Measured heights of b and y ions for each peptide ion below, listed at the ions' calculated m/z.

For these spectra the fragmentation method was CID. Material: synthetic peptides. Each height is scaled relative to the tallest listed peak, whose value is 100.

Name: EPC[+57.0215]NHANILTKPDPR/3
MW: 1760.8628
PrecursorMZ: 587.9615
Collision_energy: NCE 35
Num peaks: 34
175.119 3 y(1)
194.103 1 y(3)^2
227.103 1 b(2)
242.629 1 y(4)^2
272.172 100 y(2)
355.140 1 b(6)^2
357.201 1 y(6)^2
387.133 1 b(3)
387.199 1 y(3)
412.161 1 b(7)^2
468.703 1 b(8)^2
484.251 1 y(4)
501.176 1 b(4)
527.306 1 y(9)^2
562.825 1 y(10)^2
575.769 3 b(10)^2
612.346 1 y(5)
631.354 1 y(11)^2
638.235 1 b(5)
639.817 2 b(11)^2
688.343 1 b(12)^2
688.376 1 y(12)^2
709.272 1 b(6)
713.394 1 y(6)
745.856 90 b(13)^2
768.391 1 y(13)^2
794.383 1 b(14)^2
823.315 1 b(7)
826.478 1 y(7)
936.399 1 b(8)
939.562 1 y(8)
1049.483 1 b(9)
1150.531 1 b(10)
1261.701 1 y(11)

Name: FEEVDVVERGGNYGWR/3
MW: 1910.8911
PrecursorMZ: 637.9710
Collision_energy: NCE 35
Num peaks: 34
209.614 1 y(3)^2
277.118 9 b(2)
291.145 1 y(4)^2
348.167 1 y(5)^2
361.198 1 y(2)
406.161 4 b(3)
418.220 1 y(3)
483.239 2 y(8)^2
505.229 3 b(4)
547.760 4 y(9)^2
552.272 1 b(9)^2
581.283 2 y(4)
597.294 11 y(10)^2
609.293 2 b(11)^2
620.256 4 b(5)
646.828 6 y(11)^2
666.315 1 b(12)^2
695.326 1 y(5)
704.342 28 y(12)^2
719.325 2 b(6)
752.347 1 y(6)
753.876 21 y(13)^2
776.357 1 b(14)^2
809.369 7 y(7)
818.393 100 b(7)
818.397 100 y(14)^2
869.397 1 b(15)^2
882.919 9 y(15)^2
947.436 1 b(8)
965.470 1 y(8)
1103.537 1 b(9)
1160.558 1 b(10)
1217.580 1 b(11)
1331.623 1 b(12)

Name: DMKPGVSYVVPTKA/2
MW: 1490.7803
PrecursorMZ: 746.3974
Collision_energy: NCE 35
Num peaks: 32
218.150 2 y(2)
247.075 1 b(2)
319.198 1 y(3)
358.176 1 b(7)^2
375.170 2 b(3)
389.229 1 y(7)^2
416.250 28 y(4)
472.222 1 b(4)
482.279 1 y(9)^2
489.242 1 b(9)^2
515.319 7 y(5)
529.244 1 b(5)
559.316 4 y(11)^2
587.302 1 b(11)^2
614.387 5 y(6)
623.364 20 y(12)^2
628.312 6 b(6)
688.884 62 y(13)^2
701.874 35 b(13)^2
715.344 4 b(7)
777.451 4 y(7)
864.483 10 y(8)
878.408 3 b(8)
963.551 2 y(9)
977.476 7 b(9)
1020.572 3 y(10)
1076.544 41 b(10)
1117.625 100 y(11)
1173.597 1 b(11)
1245.720 1 y(12)
1274.645 6 b(12)
1402.740 1 b(13)

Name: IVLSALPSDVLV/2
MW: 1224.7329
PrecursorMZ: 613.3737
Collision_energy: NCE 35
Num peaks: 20
213.160 2 b(2)
231.170 4 y(2)
326.244 2 b(3)
330.239 1 y(3)
413.276 1 b(4)
445.266 1 y(4)
484.313 12 b(5)
532.298 2 y(5)
597.397 88 b(6)
629.350 100 y(6)
694.450 1 b(7)
742.435 14 y(7)
781.482 1 b(8)
813.472 1 y(8)
896.509 4 b(9)
900.504 3 y(9)
995.577 36 b(10)
1013.588 1 y(10)
1108.661 12 b(11)
1112.656 1 y(11)

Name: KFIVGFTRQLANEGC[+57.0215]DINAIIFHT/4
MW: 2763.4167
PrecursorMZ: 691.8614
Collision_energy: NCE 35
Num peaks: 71
195.131 1 b(3)^2
257.124 3 y(2)
259.142 2 y(4)^2
273.176 1 b(5)^2
276.171 1 b(2)
315.684 2 y(5)^2
317.192 1 b(8)^3
351.203 1 y(6)^2
359.878 1 b(9)^3
389.255 3 b(3)
397.234 1 b(7)^2
397.573 1 b(10)^3
404.193 11 y(3)
408.224 4 y(7)^2
421.252 3 b(11)^3
459.266 3 b(12)^3
464.766 3 y(8)^2
475.285 4 b(8)^2
488.323 5 b(4)
502.281 5 b(13)^3
517.277 39 y(4)
521.288 5 b(14)^3
522.280 4 y(9)^2
539.314 3 b(9)^2
545.345 2 b(5)
574.631 6 b(15)^3
602.295 7 y(10)^2
612.974 24 b(16)^3
630.361 42 y(5)
631.374 28 b(11)^2
650.668 28 b(17)^3
657.995 23 y(17)^3
695.327 1 y(12)^2
701.398 10 y(6)
712.362 100 b(19)^3
740.700 10 y(19)^3
750.056 38 b(20)^3
752.348 3 y(13)^2
752.917 18 b(13)^2
759.708 7 y(20)^3
781.428 15 b(14)^2
787.867 31 y(14)^2
792.730 4 y(21)^3
793.461 6 b(7)
815.441 28 y(7)
830.425 8 y(22)^3
836.774 18 b(22)^3
844.409 16 y(15)^2
861.443 9 b(15)^2
879.448 6 y(23)^3
882.460 45 b(23)^3
908.438 6 y(16)^2
918.957 57 b(16)^2
928.525 5 y(8)
949.562 3 b(8)
975.499 21 b(17)^2
986.489 4 y(17)^2
1032.520 8 b(18)^2
1043.552 3 y(9)
1068.039 35 b(19)^2
1077.620 1 b(9)
1110.547 1 y(19)^2
1124.581 11 b(20)^2
1139.058 1 y(20)^2
1188.592 1 y(21)^2
1190.704 1 b(10)
1203.583 1 y(10)
1254.657 2 b(22)^2
1260.604 1 y(11)
1261.742 1 b(11)
1574.727 1 y(14)

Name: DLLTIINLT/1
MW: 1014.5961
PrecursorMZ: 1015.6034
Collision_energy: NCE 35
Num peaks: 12
342.202 1 b(3)
347.193 1 y(3)
443.250 1 b(4)
460.277 1 y(4)
556.334 7 b(5)
573.361 2 y(5)
669.418 18 b(6)
674.408 3 y(6)
783.461 16 b(7)
787.492 1 y(7)
896.545 100 b(8)
900.576 1 y(8)